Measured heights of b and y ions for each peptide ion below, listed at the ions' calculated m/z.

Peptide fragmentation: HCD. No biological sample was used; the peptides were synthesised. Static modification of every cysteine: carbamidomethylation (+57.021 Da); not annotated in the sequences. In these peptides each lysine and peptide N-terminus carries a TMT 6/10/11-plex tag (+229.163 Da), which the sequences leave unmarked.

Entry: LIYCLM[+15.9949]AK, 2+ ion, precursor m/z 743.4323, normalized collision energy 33
	[343.254,100] b1
	[376.276,30] y1
	[447.313,28] y2
	[456.338,86] b2
	[515.767,2] y6^2
	[594.348,11] y3
	[619.402,33] b3
	[707.432,12] y4
	[779.432,24] b4
	[867.463,13] y5
	[892.516,19] b5
	[1030.526,24] y6
	[1039.552,5] b6
	[1110.589,3] b7
	[1143.610,12] y7

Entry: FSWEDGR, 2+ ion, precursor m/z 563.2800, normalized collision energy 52
	[175.119,27] y1
	[232.140,100] y2
	[347.167,6] y3
	[377.239,20] b1
	[464.271,15] b2
	[476.210,1] y4
	[650.350,2] b3

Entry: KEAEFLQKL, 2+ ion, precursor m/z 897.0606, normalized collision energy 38
	[458.779,16] b4^2
	[489.360,95] y2
	[532.313,22] b5^2
	[587.428,100] b1
	[588.855,12] b6^2
	[617.418,76] y3
	[652.884,16] b7^2
	[716.471,78] b2
	[730.502,40] y4
	[787.508,37] b3
	[831.513,94] b8^2
	[877.571,55] y5
	[916.550,95] b4
	[1006.613,17] y6
	[1063.619,66] b5
	[1077.651,46] y7
	[1176.703,55] b6
	[1206.693,35] y8
	[1304.761,57] b7

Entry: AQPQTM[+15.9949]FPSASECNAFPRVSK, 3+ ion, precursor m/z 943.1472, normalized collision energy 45
	[301.207,97] b1
	[376.276,19] y1
	[408.269,3] y5^2
	[429.266,100] b2
	[463.308,22] y2
	[517.321,2] y7^2
	[526.319,5] b3
	[562.376,14] y3
	[574.343,2] y8^2
	[654.377,19] b4
	[718.880,3] y10^2
	[755.425,12] b5
	[762.396,2] y11^2
	[797.914,6] y12^2
	[815.530,12] y5
	[841.430,2] y13^2
	[889.956,13] y14^2
	[902.460,2] b6
	[962.598,4] y6
	[1033.636,5] y7
	[1147.678,5] y8
	[1307.709,5] y9
	[1523.784,7] y11
	[1778.906,6] y14

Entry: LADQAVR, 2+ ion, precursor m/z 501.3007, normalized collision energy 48
	[175.119,100] y1
	[274.187,6] y2
	[343.254,27] b1
	[345.224,5] y3
	[414.291,21] b2
	[473.283,62] y4
	[529.318,94] b3
	[588.310,4] y5
	[657.377,46] b4
	[659.347,9] y6
	[728.414,14] b5

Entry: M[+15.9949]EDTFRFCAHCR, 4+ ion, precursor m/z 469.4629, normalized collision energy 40
	[175.119,48] y1
	[236.608,32] y3^2
	[272.126,4] y4^2
	[335.150,100] y2
	[336.153,12] y7^3
	[352.142,5] y5^2
	[377.206,19] b1
	[385.176,9] y8^3
	[418.859,8] y9^3
	[425.676,6] y6^2
	[457.201,3] y10^3
	[472.209,59] y3
	[503.727,11] y7^2
	[506.248,7] b2
	[513.250,3] b6^2
	[543.246,32] y4
	[577.261,30] y8^2
	[627.785,25] y9^2
	[685.298,16] y10^2
	[703.276,20] y5
	[722.323,2] b4
	[749.819,10] y11^2
	[850.345,21] y6
	[1153.514,1] y8